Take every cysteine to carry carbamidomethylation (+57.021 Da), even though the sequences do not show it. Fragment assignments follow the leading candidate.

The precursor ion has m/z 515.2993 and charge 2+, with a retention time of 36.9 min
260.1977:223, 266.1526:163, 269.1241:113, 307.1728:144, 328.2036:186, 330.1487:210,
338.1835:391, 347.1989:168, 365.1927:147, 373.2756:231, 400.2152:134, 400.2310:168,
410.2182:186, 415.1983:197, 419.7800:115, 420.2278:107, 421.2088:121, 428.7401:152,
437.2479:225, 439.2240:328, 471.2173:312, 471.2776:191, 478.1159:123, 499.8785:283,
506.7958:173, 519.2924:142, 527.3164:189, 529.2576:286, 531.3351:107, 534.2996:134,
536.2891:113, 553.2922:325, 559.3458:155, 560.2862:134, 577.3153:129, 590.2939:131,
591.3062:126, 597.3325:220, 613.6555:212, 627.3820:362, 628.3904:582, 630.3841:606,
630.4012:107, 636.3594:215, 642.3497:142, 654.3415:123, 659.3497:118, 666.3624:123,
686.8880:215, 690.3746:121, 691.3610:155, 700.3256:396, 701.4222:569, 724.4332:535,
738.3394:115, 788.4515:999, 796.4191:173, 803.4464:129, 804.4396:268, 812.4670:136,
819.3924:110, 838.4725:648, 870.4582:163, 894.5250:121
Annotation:
m/z 260.1977: y2
m/z 400.2152: b5
m/z 471.2776: y4-NH3
m/z 559.3458: y5
m/z 630.3841: y6
m/z 701.4222: y7
m/z 788.4515: y8
First choice: AGLSAAADLLK
Est. probability: 99%
Modifications: none; Theoretical neutral mass: 1028.5866 Da; Bonds covered: 5 of 10; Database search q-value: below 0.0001; Source protein: Non-motile and phage-resistance protein (pleC, P37894); Residues: 86-96; Taxon: Caulobacter vibrioides; Measured neutral mass: 1028.584 Da; Order taken from the database: A1-L3, A7-L9, L10-K11

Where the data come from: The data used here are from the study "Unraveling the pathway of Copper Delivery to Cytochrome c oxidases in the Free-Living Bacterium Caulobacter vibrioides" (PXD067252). Organism: Caulobacter vibrioides NA1000. Sample details: strain: NA1000; material: whole cells. Digestion was done with trypsin. Acquired on timsTOF Pro.